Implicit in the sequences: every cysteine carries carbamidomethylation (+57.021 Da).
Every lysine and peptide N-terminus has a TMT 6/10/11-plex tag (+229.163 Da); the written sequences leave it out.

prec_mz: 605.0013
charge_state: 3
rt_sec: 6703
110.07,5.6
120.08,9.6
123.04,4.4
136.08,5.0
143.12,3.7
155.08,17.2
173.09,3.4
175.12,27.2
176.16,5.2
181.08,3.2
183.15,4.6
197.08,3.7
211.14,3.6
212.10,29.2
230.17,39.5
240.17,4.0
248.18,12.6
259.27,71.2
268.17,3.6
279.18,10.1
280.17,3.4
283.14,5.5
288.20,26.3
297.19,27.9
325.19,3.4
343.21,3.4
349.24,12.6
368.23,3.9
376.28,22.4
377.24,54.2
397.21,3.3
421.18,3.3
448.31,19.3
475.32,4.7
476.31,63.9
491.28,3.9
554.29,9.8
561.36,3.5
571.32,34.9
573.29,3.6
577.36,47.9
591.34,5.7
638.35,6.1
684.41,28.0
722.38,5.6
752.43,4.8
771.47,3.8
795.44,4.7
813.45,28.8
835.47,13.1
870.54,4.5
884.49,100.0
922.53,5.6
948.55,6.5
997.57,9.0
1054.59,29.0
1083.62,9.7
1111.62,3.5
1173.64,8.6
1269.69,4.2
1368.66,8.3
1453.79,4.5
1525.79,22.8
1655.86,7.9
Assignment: unassigned

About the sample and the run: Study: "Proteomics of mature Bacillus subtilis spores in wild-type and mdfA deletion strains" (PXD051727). Species: Bacillus subtilis PY79. Enzymatic digestion was performed using trypsin. Instrument | Orbitrap Fusion.